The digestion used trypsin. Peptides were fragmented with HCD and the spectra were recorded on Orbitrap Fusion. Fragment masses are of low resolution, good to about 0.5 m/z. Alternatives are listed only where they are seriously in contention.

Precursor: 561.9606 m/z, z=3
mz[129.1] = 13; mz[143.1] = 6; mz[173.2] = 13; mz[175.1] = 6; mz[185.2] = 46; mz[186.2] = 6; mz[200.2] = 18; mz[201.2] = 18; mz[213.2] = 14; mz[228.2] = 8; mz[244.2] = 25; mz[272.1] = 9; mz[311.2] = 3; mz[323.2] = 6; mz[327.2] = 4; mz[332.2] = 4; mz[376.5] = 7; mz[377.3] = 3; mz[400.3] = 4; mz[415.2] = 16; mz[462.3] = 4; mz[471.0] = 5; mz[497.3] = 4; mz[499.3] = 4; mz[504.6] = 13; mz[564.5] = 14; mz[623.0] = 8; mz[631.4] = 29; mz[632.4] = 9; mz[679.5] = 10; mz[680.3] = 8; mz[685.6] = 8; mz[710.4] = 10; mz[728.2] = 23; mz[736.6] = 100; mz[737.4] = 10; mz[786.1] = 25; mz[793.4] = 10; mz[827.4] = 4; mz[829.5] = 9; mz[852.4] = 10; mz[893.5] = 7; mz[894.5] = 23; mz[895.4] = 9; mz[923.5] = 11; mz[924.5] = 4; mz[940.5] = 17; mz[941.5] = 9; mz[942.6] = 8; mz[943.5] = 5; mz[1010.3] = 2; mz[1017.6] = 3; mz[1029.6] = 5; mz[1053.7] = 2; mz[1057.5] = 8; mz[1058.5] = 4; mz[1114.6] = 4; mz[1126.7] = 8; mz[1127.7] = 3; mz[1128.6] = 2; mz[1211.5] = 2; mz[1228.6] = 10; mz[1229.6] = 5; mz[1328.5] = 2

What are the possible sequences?
LVNIRNDDITDGNPK
Certainty: 99%

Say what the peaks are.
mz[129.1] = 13 y1-H2O; mz[143.1] = 6 unassigned; mz[173.2] = 13 unassigned; mz[175.1] = 6 unassigned; mz[185.2] = 46 a2; mz[186.2] = 6 unassigned; mz[200.2] = 18 unassigned; mz[201.2] = 18 unassigned; mz[213.2] = 14 b2; mz[228.2] = 8 unassigned; mz[244.2] = 25 y2; mz[272.1] = 9 unassigned; mz[311.2] = 3 unassigned; mz[323.2] = 6 unassigned; mz[327.2] = 4 b3; mz[332.2] = 4 unassigned; mz[376.5] = 7 unassigned; mz[377.3] = 3 unassigned; mz[400.3] = 4 unassigned; mz[415.2] = 16 y4; mz[462.3] = 4 unassigned; mz[471.0] = 5 b8 2+; mz[497.3] = 4 unassigned; mz[499.3] = 4 unassigned; mz[504.6] = 13 unassigned; mz[564.5] = 14 unassigned; mz[623.0] = 8 y11 2+; mz[631.4] = 29 y6; mz[632.4] = 9 y6 iso1; mz[679.5] = 10 y12 2+; mz[680.3] = 8 unassigned; mz[685.6] = 8 unassigned; mz[710.4] = 10 b6; mz[728.2] = 23 unassigned; mz[736.6] = 100 y13 2+; mz[737.4] = 10 unassigned; mz[786.1] = 25 y14 2+; mz[793.4] = 10 unassigned; mz[827.4] = 4 unassigned; mz[829.5] = 9 unassigned; mz[852.4] = 10 unassigned; mz[893.5] = 7 unassigned; mz[894.5] = 23 unassigned; mz[895.4] = 9 unassigned; mz[923.5] = 11 b8-NH3; mz[924.5] = 4 b8-NH3 iso1; mz[940.5] = 17 b8; mz[941.5] = 9 b8 iso1; mz[942.6] = 8 unassigned; mz[943.5] = 5 unassigned; mz[1010.3] = 2 unassigned; mz[1017.6] = 3 unassigned; mz[1029.6] = 5 unassigned; mz[1053.7] = 2 unassigned; mz[1057.5] = 8 unassigned; mz[1058.5] = 4 unassigned; mz[1114.6] = 4 unassigned; mz[1126.7] = 8 unassigned; mz[1127.7] = 3 unassigned; mz[1128.6] = 2 unassigned; mz[1211.5] = 2 unassigned; mz[1228.6] = 10 unassigned; mz[1229.6] = 5 unassigned; mz[1328.5] = 2 unassigned

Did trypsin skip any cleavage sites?
1; cleavage was missed after R5.

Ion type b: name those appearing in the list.
b2, b3, b6 and b8.